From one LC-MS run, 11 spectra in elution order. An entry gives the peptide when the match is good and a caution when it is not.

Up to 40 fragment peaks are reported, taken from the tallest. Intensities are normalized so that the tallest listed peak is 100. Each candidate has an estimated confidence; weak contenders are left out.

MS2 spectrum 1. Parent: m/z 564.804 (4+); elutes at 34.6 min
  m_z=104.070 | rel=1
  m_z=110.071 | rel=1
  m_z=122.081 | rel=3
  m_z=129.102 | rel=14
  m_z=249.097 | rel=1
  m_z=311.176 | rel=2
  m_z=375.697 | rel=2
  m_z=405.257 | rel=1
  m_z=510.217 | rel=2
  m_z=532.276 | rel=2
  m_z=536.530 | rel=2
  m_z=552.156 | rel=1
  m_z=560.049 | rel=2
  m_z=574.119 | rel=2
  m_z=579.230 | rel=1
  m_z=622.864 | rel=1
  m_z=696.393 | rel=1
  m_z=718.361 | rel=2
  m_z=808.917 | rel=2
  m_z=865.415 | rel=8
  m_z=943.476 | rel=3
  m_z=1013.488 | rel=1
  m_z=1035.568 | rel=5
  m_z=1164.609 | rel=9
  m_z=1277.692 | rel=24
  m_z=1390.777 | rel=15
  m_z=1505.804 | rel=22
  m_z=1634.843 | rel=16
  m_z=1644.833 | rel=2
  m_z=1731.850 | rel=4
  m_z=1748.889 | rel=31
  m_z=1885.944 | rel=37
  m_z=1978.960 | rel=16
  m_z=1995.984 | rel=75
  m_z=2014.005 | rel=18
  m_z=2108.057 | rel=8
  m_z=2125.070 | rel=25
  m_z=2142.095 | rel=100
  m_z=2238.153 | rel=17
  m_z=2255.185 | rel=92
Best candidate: no peptide assigned

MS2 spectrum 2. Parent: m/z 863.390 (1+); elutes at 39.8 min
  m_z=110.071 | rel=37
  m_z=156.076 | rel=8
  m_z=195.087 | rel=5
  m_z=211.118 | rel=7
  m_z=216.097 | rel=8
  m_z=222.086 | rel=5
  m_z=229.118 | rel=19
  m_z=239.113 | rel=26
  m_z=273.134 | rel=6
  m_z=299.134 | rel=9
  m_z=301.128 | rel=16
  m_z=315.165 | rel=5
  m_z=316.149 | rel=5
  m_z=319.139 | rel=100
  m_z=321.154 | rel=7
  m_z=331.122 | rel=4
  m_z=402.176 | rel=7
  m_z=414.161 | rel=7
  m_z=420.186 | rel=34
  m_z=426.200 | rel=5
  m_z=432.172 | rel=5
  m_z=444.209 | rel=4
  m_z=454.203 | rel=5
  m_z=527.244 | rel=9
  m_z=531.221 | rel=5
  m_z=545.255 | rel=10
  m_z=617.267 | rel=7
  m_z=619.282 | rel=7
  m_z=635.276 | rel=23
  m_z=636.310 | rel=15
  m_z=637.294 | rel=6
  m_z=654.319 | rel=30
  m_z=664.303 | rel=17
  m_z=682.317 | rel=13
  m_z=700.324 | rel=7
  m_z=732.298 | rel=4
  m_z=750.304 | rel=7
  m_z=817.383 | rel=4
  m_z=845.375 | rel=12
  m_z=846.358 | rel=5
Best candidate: IDSQTHY (0.90)
Fragment matches: 110.071 = immonium H; 211.118 = TH-CO internal; 216.097 = SQ internal; 229.118 = b2; 239.113 = TH internal; 301.128 = y2-H2O; 316.149 = b3; 319.139 = y2; 331.122 = DSQ internal; 402.176 = y3-H2O; 420.186 = y3; 426.200 = b4-H2O; 432.172 = DSQT internal; 444.209 = b4; 454.203 = SQTH internal; 527.244 = b5-H2O; 531.221 = y4-NH3; 545.255 = b5; 617.267 = y5-H2O; 635.276 = y5; 654.319 = a6; 664.303 = b6-H2O; 682.317 = b6; 732.298 = y6-H2O; 750.304 = y6; 845.375 = parent-H2O; 846.358 = parent-NH3

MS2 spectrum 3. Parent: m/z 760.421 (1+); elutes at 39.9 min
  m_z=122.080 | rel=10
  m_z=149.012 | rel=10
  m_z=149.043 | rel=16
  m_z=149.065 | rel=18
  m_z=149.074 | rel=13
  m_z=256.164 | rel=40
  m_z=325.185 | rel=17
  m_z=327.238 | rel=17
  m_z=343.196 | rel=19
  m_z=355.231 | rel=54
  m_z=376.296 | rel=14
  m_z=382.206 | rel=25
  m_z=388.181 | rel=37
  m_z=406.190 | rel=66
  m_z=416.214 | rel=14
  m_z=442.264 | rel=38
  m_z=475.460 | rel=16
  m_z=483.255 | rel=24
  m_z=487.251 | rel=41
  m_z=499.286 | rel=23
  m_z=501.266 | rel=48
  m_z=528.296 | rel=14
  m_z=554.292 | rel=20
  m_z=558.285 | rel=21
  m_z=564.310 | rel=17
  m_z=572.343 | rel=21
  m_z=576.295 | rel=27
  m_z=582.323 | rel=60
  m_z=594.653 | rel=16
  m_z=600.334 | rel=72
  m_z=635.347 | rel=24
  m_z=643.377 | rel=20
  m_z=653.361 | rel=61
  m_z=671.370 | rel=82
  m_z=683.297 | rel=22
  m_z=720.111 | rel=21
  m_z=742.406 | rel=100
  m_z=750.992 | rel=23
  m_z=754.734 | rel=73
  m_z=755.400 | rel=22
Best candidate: LAAVSGTAA (0.98)
Fragment matches: 256.164 = b3; 327.238 = a4; 355.231 = b4; 388.181 = y5-H2O; 406.190 = y5; 442.264 = b5; 487.251 = y6-H2O; 499.286 = b6; 558.285 = y7-H2O; 576.295 = y7; 582.323 = b7-H2O; 600.334 = b7; 643.377 = a8; 653.361 = b8-H2O; 671.370 = b8; 742.406 = parent-H2O

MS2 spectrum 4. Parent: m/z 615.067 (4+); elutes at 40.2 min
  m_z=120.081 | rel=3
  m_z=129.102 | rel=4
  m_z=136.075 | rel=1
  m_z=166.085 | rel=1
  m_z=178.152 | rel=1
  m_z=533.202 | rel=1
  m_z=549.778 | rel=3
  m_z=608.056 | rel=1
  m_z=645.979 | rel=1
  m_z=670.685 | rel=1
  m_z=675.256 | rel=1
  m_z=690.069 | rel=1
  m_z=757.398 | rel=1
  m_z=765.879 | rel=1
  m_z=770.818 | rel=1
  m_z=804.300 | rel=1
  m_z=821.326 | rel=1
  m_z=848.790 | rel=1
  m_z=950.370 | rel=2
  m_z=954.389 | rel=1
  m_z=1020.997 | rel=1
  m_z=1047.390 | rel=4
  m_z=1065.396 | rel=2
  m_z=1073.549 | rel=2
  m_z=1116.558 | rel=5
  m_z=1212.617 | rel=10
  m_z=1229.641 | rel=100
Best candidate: no reliable match

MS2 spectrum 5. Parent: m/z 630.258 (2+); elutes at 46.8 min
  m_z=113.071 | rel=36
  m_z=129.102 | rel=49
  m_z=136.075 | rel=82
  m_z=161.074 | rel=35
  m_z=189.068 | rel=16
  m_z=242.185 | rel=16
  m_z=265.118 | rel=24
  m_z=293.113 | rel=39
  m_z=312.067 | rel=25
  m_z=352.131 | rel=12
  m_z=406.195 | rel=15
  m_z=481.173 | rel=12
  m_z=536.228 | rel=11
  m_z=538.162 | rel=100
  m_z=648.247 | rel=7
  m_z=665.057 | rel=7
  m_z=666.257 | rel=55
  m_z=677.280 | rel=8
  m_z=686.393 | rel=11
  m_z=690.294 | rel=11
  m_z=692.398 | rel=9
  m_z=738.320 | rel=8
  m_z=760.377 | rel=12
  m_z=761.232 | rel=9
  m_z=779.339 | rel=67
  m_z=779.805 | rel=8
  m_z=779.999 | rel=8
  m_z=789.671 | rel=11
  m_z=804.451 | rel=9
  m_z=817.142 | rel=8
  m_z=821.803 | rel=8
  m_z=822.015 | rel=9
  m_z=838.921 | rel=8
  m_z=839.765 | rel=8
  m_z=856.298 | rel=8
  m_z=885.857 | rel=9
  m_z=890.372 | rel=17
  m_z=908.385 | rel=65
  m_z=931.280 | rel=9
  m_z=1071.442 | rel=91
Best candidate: not identified

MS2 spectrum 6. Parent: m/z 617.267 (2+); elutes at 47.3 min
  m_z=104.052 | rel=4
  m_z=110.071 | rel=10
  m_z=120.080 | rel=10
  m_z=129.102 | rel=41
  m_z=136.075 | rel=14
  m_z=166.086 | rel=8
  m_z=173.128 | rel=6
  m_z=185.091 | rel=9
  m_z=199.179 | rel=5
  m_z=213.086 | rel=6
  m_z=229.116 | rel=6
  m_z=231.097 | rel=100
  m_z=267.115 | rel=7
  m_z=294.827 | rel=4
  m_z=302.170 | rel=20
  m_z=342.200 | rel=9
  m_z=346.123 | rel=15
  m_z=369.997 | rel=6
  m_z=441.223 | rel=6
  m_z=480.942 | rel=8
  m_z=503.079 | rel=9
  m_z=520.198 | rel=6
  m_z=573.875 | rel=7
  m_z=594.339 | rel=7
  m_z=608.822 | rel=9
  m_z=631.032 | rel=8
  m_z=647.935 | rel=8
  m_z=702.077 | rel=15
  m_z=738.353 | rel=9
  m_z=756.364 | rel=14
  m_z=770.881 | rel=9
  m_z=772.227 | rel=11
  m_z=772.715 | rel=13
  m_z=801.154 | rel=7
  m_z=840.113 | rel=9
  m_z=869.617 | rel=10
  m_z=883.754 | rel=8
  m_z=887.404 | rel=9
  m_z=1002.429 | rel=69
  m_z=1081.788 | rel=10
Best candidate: unidentified

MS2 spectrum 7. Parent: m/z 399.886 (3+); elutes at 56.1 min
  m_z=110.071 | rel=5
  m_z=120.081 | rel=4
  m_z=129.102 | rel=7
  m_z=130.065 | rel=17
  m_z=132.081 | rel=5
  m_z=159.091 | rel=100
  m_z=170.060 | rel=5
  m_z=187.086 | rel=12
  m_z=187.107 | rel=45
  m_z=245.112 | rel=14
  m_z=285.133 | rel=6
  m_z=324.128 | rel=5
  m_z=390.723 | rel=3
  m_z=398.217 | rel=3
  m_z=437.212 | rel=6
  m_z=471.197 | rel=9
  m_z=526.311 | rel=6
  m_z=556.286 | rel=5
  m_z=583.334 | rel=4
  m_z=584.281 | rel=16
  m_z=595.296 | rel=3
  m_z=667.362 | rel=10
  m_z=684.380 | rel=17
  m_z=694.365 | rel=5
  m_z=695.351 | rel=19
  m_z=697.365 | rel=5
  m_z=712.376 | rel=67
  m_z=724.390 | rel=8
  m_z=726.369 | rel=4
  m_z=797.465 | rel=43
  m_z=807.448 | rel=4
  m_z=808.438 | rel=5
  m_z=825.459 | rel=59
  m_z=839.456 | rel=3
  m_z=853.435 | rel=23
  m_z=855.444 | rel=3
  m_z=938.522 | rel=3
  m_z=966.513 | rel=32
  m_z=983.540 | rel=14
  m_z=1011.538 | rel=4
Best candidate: no peptide assigned

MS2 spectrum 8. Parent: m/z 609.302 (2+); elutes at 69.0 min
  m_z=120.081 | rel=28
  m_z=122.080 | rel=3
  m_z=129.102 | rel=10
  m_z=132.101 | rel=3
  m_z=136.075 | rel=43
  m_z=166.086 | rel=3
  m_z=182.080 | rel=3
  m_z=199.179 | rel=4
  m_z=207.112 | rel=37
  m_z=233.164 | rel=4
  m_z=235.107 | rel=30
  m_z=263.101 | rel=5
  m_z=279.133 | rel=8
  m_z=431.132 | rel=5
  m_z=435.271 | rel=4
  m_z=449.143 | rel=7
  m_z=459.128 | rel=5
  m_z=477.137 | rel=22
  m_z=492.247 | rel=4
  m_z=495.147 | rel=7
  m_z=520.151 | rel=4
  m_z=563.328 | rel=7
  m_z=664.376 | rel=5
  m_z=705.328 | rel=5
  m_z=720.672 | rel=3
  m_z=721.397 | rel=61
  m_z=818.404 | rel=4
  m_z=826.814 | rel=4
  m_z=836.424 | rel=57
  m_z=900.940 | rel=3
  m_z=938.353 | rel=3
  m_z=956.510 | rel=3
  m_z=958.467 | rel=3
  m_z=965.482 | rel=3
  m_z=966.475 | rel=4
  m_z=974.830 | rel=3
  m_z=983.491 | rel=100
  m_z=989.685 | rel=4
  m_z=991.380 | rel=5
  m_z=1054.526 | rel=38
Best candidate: unknown

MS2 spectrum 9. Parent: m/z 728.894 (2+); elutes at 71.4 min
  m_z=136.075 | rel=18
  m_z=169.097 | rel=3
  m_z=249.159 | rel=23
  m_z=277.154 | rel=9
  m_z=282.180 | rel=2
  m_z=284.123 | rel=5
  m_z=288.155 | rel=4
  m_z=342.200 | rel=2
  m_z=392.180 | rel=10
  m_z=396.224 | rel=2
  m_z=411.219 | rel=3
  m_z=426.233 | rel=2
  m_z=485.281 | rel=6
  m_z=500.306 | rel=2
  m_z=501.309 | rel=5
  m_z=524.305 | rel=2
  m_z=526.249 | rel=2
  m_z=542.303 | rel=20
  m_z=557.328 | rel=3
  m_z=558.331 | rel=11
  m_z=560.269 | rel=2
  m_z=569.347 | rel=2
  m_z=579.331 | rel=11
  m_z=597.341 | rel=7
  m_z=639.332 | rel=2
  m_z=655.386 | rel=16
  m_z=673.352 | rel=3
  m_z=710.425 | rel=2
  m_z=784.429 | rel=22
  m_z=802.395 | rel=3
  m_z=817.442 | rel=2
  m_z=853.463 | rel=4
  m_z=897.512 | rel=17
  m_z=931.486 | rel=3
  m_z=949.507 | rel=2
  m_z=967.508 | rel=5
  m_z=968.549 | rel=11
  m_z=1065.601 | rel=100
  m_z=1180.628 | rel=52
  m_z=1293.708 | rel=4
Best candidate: no reliable match

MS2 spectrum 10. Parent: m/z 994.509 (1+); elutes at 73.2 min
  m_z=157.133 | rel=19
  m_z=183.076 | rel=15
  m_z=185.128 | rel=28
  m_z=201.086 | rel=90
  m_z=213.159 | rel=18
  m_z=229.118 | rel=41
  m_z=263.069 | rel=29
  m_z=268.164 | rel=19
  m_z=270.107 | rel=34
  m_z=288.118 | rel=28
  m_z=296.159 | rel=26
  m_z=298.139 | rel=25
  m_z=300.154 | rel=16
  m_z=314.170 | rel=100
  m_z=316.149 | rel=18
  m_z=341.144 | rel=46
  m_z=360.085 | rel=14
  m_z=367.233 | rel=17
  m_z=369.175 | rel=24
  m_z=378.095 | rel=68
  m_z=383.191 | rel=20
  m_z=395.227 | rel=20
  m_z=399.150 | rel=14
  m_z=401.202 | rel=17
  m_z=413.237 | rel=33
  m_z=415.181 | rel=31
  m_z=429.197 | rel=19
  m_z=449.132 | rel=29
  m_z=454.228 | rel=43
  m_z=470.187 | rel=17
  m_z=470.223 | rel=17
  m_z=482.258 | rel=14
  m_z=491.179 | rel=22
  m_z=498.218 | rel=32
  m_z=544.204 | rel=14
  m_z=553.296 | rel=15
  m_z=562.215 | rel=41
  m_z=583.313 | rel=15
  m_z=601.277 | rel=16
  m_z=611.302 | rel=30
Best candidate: EAIVESALY (0.70)
Fragment matches: 201.086 = b2; 270.107 = ESA-H2O internal; 288.118 = ESA internal; 298.139 = VES-H2O internal; 314.170 = b3; 316.149 = VES internal; 395.227 = b4-H2O; 401.202 = ESAL internal; 413.237 = b4; 611.302 = b6-H2O

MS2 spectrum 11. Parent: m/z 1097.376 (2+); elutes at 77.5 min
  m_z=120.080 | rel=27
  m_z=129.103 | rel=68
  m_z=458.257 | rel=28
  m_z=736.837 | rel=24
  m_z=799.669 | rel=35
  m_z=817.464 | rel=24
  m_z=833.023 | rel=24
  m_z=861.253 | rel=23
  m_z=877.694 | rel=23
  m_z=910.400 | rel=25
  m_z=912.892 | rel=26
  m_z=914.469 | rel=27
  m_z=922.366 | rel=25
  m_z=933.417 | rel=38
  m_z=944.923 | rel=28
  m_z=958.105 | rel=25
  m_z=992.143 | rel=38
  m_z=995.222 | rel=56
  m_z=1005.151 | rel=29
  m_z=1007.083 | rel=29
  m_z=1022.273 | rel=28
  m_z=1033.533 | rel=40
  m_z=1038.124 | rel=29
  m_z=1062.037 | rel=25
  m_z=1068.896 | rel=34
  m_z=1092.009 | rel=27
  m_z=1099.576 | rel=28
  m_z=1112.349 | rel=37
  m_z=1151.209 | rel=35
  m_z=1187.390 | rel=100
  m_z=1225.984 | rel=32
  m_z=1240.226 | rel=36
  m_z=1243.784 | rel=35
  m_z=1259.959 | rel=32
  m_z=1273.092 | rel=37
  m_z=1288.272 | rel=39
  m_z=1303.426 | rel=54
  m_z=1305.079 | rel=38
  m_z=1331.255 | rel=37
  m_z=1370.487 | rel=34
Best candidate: not identified

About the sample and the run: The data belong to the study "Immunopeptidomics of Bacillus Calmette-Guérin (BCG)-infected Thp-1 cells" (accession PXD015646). There was no protease digestion in this experiment. Measurements were performed with Orbitrap Fusion Lumos as the instrument.